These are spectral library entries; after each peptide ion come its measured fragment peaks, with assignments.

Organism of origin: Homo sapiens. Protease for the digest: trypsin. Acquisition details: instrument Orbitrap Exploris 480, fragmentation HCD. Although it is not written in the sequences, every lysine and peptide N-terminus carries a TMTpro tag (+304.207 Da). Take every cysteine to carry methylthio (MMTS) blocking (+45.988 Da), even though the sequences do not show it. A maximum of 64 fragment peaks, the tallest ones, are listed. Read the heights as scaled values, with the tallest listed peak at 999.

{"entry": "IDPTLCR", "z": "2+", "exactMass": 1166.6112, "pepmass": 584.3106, "ions": [[110.071, 26], [112.087, 40, "Imm-R-NH3"], [115.087, 17], [116.071, 25], [120.081, 31], [136.076, 20], [158.093, 46, "y1-NH3"], [159.100, 28], [171.113, 28, "int PT-CO"], [175.119, 166, "y1"], [181.097, 62, "int PT-H2O"], [192.026, 13], [199.108, 55, "int PT"], [213.087, 11, "int DP"], [215.139, 17, "int TL"], [230.170, 31], [233.181, 16], [235.093, 15, "int LC-CO"], [263.089, 15, "int LC"], [264.084, 15], [294.181, 50, "int PTL-H2O"], [296.124, 22, "int DPT-H2O"], [305.215, 56, "tag ion"], [307.090, 71, "y2-NH3"], [312.192, 27, "int PTL"], [314.135, 31, "int DPT"], [324.116, 30, "y2"], [388.289, 12], [390.304, 34, "a1"], [409.208, 13], [418.299, 52, "b1"], [420.174, 34, "y3-NH3"], [434.257, 10], [437.200, 19, "y3"], [451.320, 11], [461.189, 14, "int PTLC"], [461.341, 11], [505.295, 11], [521.221, 11, "y4-NH3"], [533.326, 228, "b2"], [538.248, 15, "y4"], [548.373, 10], [555.325, 62], [575.269, 22], [591.274, 74], [617.290, 65, "y5-H2O"], [618.272, 77, "y5-NH3"], [618.378, 15], [635.300, 999, "y5"], [687.399, 16], [713.415, 32, "b4-H2O"], [731.425, 39, "b4"], [733.301, 19, "y6-NH3"], [989.462, 15], [994.478, 19], [1006.480, 29], [1007.482, 54], [1010.493, 34], [1011.496, 55], [1012.500, 67]]}
Confidence: very strong, 99%

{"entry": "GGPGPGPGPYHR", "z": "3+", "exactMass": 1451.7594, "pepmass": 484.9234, "ions": [[110.071, 999, "Imm-H"], [112.087, 92, "Imm-R-NH3"], [115.087, 57], [116.071, 47], [120.081, 55], [155.082, 77, "int GP"], [158.093, 96, "y1-NH3"], [173.129, 44], [175.119, 474, "y1"], [195.077, 306], [198.076, 86], [212.103, 40, "int GPG"], [230.171, 154], [232.141, 132], [232.177, 37], [233.181, 64], [255.109, 32], [264.098, 41], [272.135, 76], [284.662, 64], [289.162, 74], [293.175, 73], [299.161, 44], [305.215, 97, "tag ion"], [307.173, 63], [362.236, 150, "b1"], [371.694, 40], [385.256, 207], [388.289, 46], [410.225, 87], [411.166, 35], [419.258, 292, "b2"], [436.230, 180], [448.285, 79], [451.320, 104], [476.279, 392], [489.279, 40], [519.310, 36], [534.284, 75], [545.338, 43, "a4"], [560.314, 36], [561.318, 42], [572.294, 92, "y4"], [573.331, 315, "b4"], [629.314, 113, "y5"], [634.338, 40], [709.307, 79], [710.315, 103], [712.434, 39], [726.369, 154, "y6"], [727.410, 35, "b6"], [783.391, 124, "y7"], [807.500, 52], [808.375, 51], [808.502, 89], [809.370, 70], [811.383, 35], [811.511, 47], [812.386, 51], [812.516, 92], [813.383, 79], [814.392, 90], [839.362, 36], [1032.470, 37]]}
Confidence: very strong, 99%

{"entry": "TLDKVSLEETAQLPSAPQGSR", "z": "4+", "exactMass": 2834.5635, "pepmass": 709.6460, "ions": [[110.072, 142], [120.081, 115], [136.076, 90], [157.098, 61, "int PS-CO"], [167.082, 55, "int PS-H2O"], [173.093, 53, "int TA"], [173.129, 69, "int SL-CO"], [175.119, 150, "y1"], [185.092, 79, "int PS"], [185.165, 86], [200.103, 63, "int AQ"], [201.124, 63, "int SL"], [213.087, 58], [226.119, 69, "int PQ"], [230.171, 141], [238.119, 93, "int PSA-H2O"], [256.129, 58, "int PSA"], [305.215, 213, "tag ion"], [323.226, 91], [388.289, 104], [390.304, 57], [400.207, 72, "y8^2"], [418.298, 149], [451.320, 156], [519.346, 93, "b2"], [527.258, 95, "y5-NH3"], [533.344, 50], [533.842, 286, "b4^2"], [536.320, 86], [544.283, 174, "y5"], [548.373, 114], [569.378, 74], [581.363, 88], [583.376, 319, "b5^2"], [604.362, 62], [615.322, 49, "y6"], [617.887, 198, "b6-H2O^2"], [626.390, 75], [626.893, 214, "b6^2"], [634.375, 75, "b3"], [669.438, 90], [674.430, 65, "b7-H2O^2"], [678.450, 56], [682.411, 57], [683.434, 154, "b7^2"], [702.353, 172, "y7"], [747.955, 212, "b8^2"], [757.430, 50], [781.395, 60, "y8-H2O"], [798.981, 50], [799.406, 999, "y8"], [812.477, 101, "b9^2"], [853.997, 83, "b10-H2O^2"], [863.002, 92, "b10^2"], [907.534, 55], [912.491, 92, "y9"], [962.549, 44, "b12^2"], [999.560, 102], [1040.550, 71, "y10"], [1257.644, 83], [1258.653, 145], [1261.651, 104], [1262.663, 136], [1263.662, 166]]}
Confidence: very strong, 98%

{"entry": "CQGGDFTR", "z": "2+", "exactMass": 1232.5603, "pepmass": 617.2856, "ions": [[110.071, 51], [112.087, 141, "Imm-R-NH3"], [113.071, 47], [115.087, 76], [116.071, 113], [120.081, 579, "Imm-F"], [136.076, 194], [144.077, 81], [158.093, 248, "y1-NH3"], [169.134, 75], [175.119, 970, "y1"], [221.128, 57, "int FT-CO"], [230.171, 143], [233.181, 61], [249.123, 63, "int FT"], [259.140, 267, "y2-NH3"], [276.167, 117, "y2"], [305.215, 158, "tag ion"], [341.109, 87], [348.257, 53], [358.136, 80, "int QGGD"], [379.209, 66], [390.210, 52], [405.225, 51, "y3-H2O"], [406.208, 94, "y3-NH3"], [423.235, 999, "y3"], [424.288, 61], [426.216, 45, "a1"], [442.274, 50], [452.283, 209], [454.211, 137, "b1"], [460.182, 47], [461.247, 110], [521.235, 67, "y4-NH3"], [582.270, 99, "b2"], [587.352, 43], [595.283, 44, "y5"], [615.346, 130], [635.279, 46, "y6-NH3"], [652.305, 100, "y6"], [657.367, 55], [696.313, 43, "b4"], [706.316, 292], [714.389, 142], [744.389, 64], [763.337, 66, "y7-NH3"], [780.365, 76, "y7"], [811.339, 423, "b5"], [929.360, 56], [993.462, 45], [998.469, 52], [999.474, 57], [1004.405, 74], [1055.409, 117], [1056.408, 132], [1058.415, 93], [1059.418, 111], [1060.422, 140], [1061.425, 144], [1072.432, 278], [1073.431, 566], [1076.443, 359], [1077.445, 465], [1078.449, 576]]}
Confidence: very strong, 99%